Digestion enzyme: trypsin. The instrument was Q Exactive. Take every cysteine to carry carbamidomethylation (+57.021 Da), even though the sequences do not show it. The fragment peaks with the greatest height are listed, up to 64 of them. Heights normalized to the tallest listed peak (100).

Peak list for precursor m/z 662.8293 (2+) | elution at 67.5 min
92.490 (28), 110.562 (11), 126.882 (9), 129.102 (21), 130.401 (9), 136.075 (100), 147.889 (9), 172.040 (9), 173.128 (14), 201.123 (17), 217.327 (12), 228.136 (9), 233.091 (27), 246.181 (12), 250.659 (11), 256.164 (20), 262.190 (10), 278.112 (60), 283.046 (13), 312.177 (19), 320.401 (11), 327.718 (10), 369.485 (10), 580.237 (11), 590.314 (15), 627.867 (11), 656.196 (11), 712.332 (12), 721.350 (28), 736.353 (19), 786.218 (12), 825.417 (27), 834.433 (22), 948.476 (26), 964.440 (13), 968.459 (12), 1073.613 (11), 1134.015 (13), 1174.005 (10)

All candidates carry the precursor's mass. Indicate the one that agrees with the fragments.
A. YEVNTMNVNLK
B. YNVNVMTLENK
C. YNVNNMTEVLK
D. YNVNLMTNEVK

Result: D, YNVNLMTNEVK. Series b and y, matched ions: 0 for A, 3 for B, 3 for C and 6 for D.

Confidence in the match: 0.99
Fragment assignments:
immonium Y 136.08
b2+ 278.11
y6+ 721.35
y8+ 948.48
y7+ 834.43
y1-H2O+ 129.10
y5+ 590.31
y2+ 246.18